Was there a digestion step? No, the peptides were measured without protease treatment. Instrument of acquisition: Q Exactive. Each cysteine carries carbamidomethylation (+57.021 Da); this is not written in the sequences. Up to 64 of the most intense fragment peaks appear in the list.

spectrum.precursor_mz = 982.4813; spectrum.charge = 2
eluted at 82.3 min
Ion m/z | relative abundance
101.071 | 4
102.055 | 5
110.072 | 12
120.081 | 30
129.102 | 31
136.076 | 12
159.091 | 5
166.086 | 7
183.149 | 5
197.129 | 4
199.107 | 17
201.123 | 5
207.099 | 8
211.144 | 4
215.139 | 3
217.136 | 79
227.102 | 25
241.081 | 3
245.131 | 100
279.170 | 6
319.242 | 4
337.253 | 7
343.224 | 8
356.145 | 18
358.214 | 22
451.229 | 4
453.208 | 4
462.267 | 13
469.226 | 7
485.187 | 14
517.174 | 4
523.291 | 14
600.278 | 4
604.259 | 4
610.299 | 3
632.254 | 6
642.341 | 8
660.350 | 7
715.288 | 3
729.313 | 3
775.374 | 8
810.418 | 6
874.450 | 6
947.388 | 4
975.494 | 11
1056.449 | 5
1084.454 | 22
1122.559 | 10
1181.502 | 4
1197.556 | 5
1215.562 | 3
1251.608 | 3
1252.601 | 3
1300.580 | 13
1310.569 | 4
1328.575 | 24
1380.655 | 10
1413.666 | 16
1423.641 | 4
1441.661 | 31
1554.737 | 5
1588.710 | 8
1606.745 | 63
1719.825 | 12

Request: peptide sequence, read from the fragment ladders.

In neutral form, the 2+ precursor at m/z 982.4813 has a mass of 1962.948 Da.

y ladder, read from the C-terminal end, beginning with water plus a proton (19.018):
y1 166.086: +147.068 = F
y2 279.170: +113.084 = L/I
y4 523.291: +244.121 = a gap that may be F + P, or L/I + M (this step gives no order)
y5 660.350: +137.059 = H
y6 775.374: +115.024 = D
y7 874.450: +99.076 = V
y8 975.494: +101.044 = T
y9 1122.559: +147.065 = F
y10 1251.608: +129.049 = E
y11 1380.655: +129.047 = E
y13 1606.745: +226.090 = a gap that may be E + P (this step gives no order)
y14 1719.825: +113.080 = L/I
Beyond the last y ion, up to the whole peptide (MH+): 244.13 = a gap that may be F + P, or L/I + M (this step gives no order)

The b ladder begins at 1.007 (a proton) and is read from the N-terminus:
b2 245.131: +244.124 = a gap that may be F + P, or L/I + M (this step gives no order)
b3 358.214: +113.083 = L/I
b? 1441.661: +1083.447 = an open gap

Sequence with mass gaps: [244.124 Da]L[226.090 Da]EEFTVDH[244.121 Da]LF. Read L as L or I.

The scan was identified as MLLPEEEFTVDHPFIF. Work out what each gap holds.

244.124 Da is ML, whose residues add up to 244.125.
226.090 Da is PE, whose residues add up to 226.095.
244.121 Da is PF, whose residues add up to 244.121.
Calculated mass 1962.944 Da; observed 1962.948 Da.

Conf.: very strong
Assigned peaks: b2 at 245.131, a2 at 217.136, y13 at 1606.745, b12 at 1441.661, immonium F at 120.081, int. PE at 227.102, b3 at 358.214, int. PEE at 356.145, int. PE-CO at 199.107, a12 at 1413.666, y4 at 523.291, int. PEEE at 485.187, immonium H at 110.072, y14 at 1719.825, y8 at 975.494, y11 at 1380.655, y9 at 1122.559, y6 at 775.374, y1 at 166.086, y5 at 660.350, int. LPEE at 469.226, y2 at 279.170, y7 at 874.450, int. PEEEF at 632.254, immonium E at 102.055, int. TV at 201.123, int. LP-CO at 183.149, int. LP at 211.144, b12-H2O at 1423.641, int. TVDH at 453.208, y10 iso1 at 1252.601, y10 at 1251.608